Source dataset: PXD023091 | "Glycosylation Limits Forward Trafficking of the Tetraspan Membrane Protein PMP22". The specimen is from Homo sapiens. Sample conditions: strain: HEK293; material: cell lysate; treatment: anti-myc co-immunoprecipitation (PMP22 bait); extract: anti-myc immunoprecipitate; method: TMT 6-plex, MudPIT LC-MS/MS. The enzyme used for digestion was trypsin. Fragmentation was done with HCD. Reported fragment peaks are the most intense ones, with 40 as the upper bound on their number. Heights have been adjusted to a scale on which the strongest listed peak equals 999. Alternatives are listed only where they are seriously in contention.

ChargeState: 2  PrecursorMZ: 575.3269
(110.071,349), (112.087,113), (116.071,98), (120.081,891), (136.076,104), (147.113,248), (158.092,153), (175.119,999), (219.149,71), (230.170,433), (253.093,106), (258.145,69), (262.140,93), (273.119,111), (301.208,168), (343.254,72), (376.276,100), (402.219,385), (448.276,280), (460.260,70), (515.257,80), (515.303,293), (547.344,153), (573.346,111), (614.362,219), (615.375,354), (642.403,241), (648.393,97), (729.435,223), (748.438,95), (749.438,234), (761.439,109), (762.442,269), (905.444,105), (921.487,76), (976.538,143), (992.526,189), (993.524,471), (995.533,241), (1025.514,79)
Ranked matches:
  [TMT6plex]-GDIVFVDR | 0.99
PTMs: a TMT 6/10/11-plex tag on the N-terminus; Chemical formula: C49[13C]4H85N12[15N]O15; Error: -0.0 ppm; Share of listed intensity explained: 41%; Bond coverage: 4 of 7; Species: Homo sapiens; Measured neutral mass: 1148.639 Da; Order not shown by the fragments: G1-D2, V4-F5, V6-D7
Fragment matches:
| m/z | ion |
|---|---|
| 175.119 | y1 |
| 748.438 | y6 |
| 402.219 | b2 |
| 515.303 | b3 |
| 761.439 | b5 |
| 158.092 | y1-NH3 |
| 273.119 | y2-NH3 |
| 112.087 | imm. R-NH3 |
| 120.081 | imm. F |
| 230.170 | intact tag |